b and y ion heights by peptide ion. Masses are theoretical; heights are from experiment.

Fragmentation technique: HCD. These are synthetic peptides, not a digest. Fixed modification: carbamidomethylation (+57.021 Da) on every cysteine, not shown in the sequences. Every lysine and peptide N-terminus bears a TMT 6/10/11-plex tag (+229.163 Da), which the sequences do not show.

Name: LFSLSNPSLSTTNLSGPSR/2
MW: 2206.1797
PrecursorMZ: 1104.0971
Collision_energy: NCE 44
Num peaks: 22
175.12 37 y1
262.15 2 y2
343.25 100 b1
359.20 9 y3
416.23 14 y4
490.32 48 b2
503.26 12 y5
577.35 59 b3
616.34 8 y6
690.44 20 b4
730.38 6 y7
777.47 21 b5
831.43 6 y8
891.51 22 b6
932.48 5 y9
1019.51 8 y10
1075.60 4 b8
1132.60 6 y11
1219.63 4 y12
1316.68 19 y13
1430.72 4 y14
1517.76 6 y15

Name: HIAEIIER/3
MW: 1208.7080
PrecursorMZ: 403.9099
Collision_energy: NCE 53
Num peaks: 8
175.12 76 y1
184.12 19 b1(2+)
304.16 11 y2
367.23 100 b1
417.25 8 y3
480.31 9 b2
530.33 3 y4
551.35 3 b3

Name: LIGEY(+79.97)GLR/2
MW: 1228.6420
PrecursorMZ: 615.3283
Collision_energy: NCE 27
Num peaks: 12
175.12 100 y1
288.20 4 y2
343.25 72 b1
456.34 71 b2
513.36 5 b3
588.25 37 y4
642.40 39 b4
774.32 62 y6
885.43 5 b5
887.40 37 y7
942.45 19 b6
1055.54 43 b7

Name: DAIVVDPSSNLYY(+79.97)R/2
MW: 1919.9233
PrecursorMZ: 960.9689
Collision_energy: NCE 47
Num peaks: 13
175.12 27 y1
345.20 100 b1
416.23 93 b2
418.15 7 y2
529.32 56 b3
581.21 4 y3
628.39 27 b4
694.30 4 y4
727.46 6 b5
808.34 2 y5
842.48 14 b6
895.37 2 y6
1079.46 10 y8

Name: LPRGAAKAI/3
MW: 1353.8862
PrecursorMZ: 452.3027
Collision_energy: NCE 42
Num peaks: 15
132.10 14 y1
203.14 9 y2
298.71 22 b3(2+)
327.22 3 b4(2+)
343.25 100 b1
362.74 2 b5(2+)
398.26 5 b6(2+)
440.31 2 b2
506.83 25 y8(2+)
560.40 17 y3
576.88 1 b7(2+)
631.43 11 y4
702.47 3 y5
759.49 13 y6
795.50 12 b6

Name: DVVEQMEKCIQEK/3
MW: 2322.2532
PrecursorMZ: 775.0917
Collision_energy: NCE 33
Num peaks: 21
345.20 100 b1
376.28 100 y1
444.27 43 b2
505.32 29 y2
543.33 43 b3
632.38 29 y6(2+)
633.38 29 y3
672.38 29 b4
709.39 29 b8(2+)
746.46 29 y4
762.42 14 y8(2+)
789.41 29 b9(2+)
800.44 29 b5
826.45 14 y9(2+)
845.95 14 b10(2+)
890.97 14 y10(2+)
906.49 14 y5
909.98 14 b11(2+)
940.50 29 y11(2+)
974.50 14 b12(2+)
990.04 14 y12(2+)

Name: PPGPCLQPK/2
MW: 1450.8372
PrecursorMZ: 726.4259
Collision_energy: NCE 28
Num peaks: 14
327.22 8 b1
376.28 7 y1
424.28 2 b2
473.33 100 y2
481.30 17 b3
563.32 2 y8(2+)
601.39 10 y3
714.47 4 y4
738.38 6 b5
851.46 11 b6
971.55 9 y6
979.52 38 b7
1028.58 6 y7
1125.63 31 y8

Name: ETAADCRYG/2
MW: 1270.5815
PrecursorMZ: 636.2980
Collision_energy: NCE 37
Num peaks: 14
239.10 5 y2
359.21 6 b1
395.20 3 y3
460.26 11 b2
517.25 15 b7(2+)
531.30 14 b3
555.23 100 y4
602.33 15 b4
670.26 3 y5
717.36 84 b5
741.30 3 y6
812.34 8 y7
877.39 6 b6
913.38 8 y8